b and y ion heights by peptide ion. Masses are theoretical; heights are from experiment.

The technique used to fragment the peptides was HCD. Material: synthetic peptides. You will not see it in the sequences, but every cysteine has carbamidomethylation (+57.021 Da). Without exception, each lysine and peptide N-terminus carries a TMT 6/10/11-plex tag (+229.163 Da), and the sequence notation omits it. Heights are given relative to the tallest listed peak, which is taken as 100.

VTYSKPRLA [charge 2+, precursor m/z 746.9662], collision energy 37
<peaks>
329.2386	100 [b1];
407.2790	3 [y5(2+)];
430.2863	38 [b2];
450.7950	2 [y6(2+)];
456.2929	44 [y4];
519.3234	20 [b5(2+)];
532.3267	4 [y7(2+)];
567.8498	2 [b6(2+)];
582.8505	13 [y8(2+)];
593.3496	14 [b3];
645.9003	49 [b7(2+)];
680.3817	12 [b4];
702.4424	13 [b8(2+)];
813.5508	12 [y5];
900.5828	22 [y6];
1037.6395	8 [b5];
1063.6461	24 [y7];
1134.6923	2 [b6];
1164.6938	94 [y8]
</peaks>

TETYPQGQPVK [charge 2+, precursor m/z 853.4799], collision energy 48
<peaks>
331.2179	43 [b1];
376.2757	65 [y1];
460.2605	100 [b2];
475.3441	11 [y2];
561.3082	71 [b3];
572.3969	61 [y3];
724.3715	26 [b4];
757.4769	4 [y5];
821.4243	2 [b5];
949.4828	3 [b6];
982.5883	3 [y7];
1006.5043	2 [b7]
</peaks>

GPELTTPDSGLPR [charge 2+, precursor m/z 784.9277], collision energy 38
<peaks>
175.1190	11 [y1];
272.1717	20 [y2];
287.1917	28 [b1];
384.2444	2 [b2];
385.2558	2 [y3];
442.2773	3 [y4];
513.2870	28 [b3];
529.3093	100 [y5];
626.3711	13 [b4];
644.3362	1 [y6];
727.4188	12 [b5];
741.3890	9 [y7];
828.4664	14 [b6];
842.4366	3 [y8];
943.4843	6 [y9];
1040.5461	15 [b8];
1056.5684	5 [y10];
1127.5781	1 [b9];
1184.5996	6 [b10];
1185.6110	3 [y11];
1282.6637	5 [y12];
1297.6837	3 [b11]
</peaks>

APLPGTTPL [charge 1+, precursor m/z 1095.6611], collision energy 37
<peaks>
229.1547	35 [y2];
301.2073	100 [b1];
330.2024	9 [y3];
398.2601	54 [b2];
488.2715	1 [y5];
511.3441	83 [b3];
585.3243	32 [y6];
608.3969	1 [b4];
665.4184	11 [b5];
698.4083	1 [y7];
766.4661	19 [b6];
795.4611	5 [y8];
867.5137	9 [b7]
</peaks>

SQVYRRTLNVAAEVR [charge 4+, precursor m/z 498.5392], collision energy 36
<peaks>
175.1190	35 [y1];
274.1874	100 [y2];
317.2022	3 [b1];
340.5364	5 [b6(3+)];
374.2190	3 [b7(3+)];
403.2299	14 [y3];
411.9137	2 [b8(3+)];
432.2505	3 [b5(2+)];
445.2608	19 [b2];
449.9280	18 [b9(3+)];
474.2671	52 [y4];
482.9508	9 [b10(3+)];
483.2758	10 [y12(3+)];
506.6299	23 [b11(3+)];
530.3089	25 [b12(3+)];
544.3292	9 [b3];
545.3042	54 [y5];
558.9848	4 [y14(3+)];
564.8278	2 [y10(2+)];
573.3231	72 [b13(3+)];
606.3459	6 [b14(3+)];
617.3669	3 [b8(2+)];
644.3726	13 [y6];
674.3884	3 [b9(2+)];
707.3926	3 [b4];
723.9225	2 [b10(2+)];
724.4100	2 [y12(2+)];
758.4155	4 [y7];
759.4411	5 [b11(2+)];
794.9597	3 [b12(2+)];
859.4810	6 [b13(2+)];
871.4996	2 [y8]
</peaks>

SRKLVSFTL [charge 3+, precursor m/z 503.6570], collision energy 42
<peaks>
132.1019	85 [y1];
233.1496	88 [y2];
237.1553	17 [b2(2+)];
317.2022	10 [b1];
415.7843	15 [b3(2+)];
472.3263	33 [b4(2+)];
518.8339	27 [y7(2+)];
521.8605	42 [b5(2+)];
565.3765	100 [b6(2+)];
596.8844	23 [y8(2+)];
638.9107	27 [b7(2+)]
</peaks>

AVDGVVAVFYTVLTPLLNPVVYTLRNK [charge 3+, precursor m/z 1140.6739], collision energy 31
<peaks>
301.2073	12 [b1];
376.2757	11 [y1];
400.2757	9 [b2];
490.3187	4 [y2];
512.3110	2 [y6(2+)];
515.3027	35 [b3];
572.3242	20 [b4];
646.4198	2 [y3];
659.9059	15 [y9(2+)];
671.3926	60 [b5];
716.9273	13 [y10(2+)];
759.5038	2 [y4];
770.4610	51 [b6];
773.4694	6 [y11(2+)];
830.0114	2 [y12(2+)];
841.4981	100 [b7];
860.5515	5 [y5];
878.5378	20 [y13(2+)];
929.0616	6 [y14(2+)];
940.5665	87 [b8];
985.6036	3 [y15(2+)];
1023.6149	9 [y6];
1087.6349	29 [b9];
1122.6832	10 [y7]
</peaks>